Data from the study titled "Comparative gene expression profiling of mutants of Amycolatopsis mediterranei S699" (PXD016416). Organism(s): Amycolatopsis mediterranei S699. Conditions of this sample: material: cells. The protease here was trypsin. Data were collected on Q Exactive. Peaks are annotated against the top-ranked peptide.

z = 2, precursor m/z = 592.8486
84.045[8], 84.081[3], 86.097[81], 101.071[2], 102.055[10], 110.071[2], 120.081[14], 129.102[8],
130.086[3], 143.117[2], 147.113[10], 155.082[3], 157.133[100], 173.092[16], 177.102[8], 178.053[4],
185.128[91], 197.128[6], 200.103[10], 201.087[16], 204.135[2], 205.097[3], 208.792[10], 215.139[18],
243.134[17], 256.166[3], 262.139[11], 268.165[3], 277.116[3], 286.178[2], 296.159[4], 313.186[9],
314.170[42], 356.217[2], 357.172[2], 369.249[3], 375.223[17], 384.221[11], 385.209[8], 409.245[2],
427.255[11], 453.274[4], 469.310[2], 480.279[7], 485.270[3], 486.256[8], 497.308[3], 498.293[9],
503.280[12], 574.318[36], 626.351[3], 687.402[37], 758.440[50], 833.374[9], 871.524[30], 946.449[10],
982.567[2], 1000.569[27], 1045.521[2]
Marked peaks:
147.113 y1 +K
262.139 y2 +D
375.223 y3 +I
503.280 y4 +Q
574.318 y5 +A
687.402 y6 +L
758.440 y7 +A
871.524 y8 +L
1000.569 y9 +E
185.128 b2 +AL
314.170 b3 +E
427.255 b4 +L
498.293 b5 +A
129.102 y1-H2O
130.086 y1-NH3
485.270 y4-H2O
486.256 y4-NH3
296.159 b3-H2O
409.245 b4-H2O
480.279 b5-H2O
157.133 a2
286.178 a3
200.103 internal AQ
215.139 internal LE-CO
243.134 internal LE
256.166 internal ALA
313.186 internal LAQ
356.217 internal LEL
369.249 internal LALA
384.221 internal ALAQ
84.045 E-H2O immonium
84.081 K-NH3 immonium
86.097 L/I immonium
101.071 Q immonium
102.055 E immonium
Call: ALELALAQIDK (firm, 99%)
PTMs: none
Formula: C53H93N13O17
Monoisotopic mass: 1183.6812 Da
Precursor error: +1.2 ppm
Explained intensity: 84%
Cleavages seen: 9 of 10
Protein's organism: Amycolatopsis mediterranei
Neutral mass: 1183.683 Da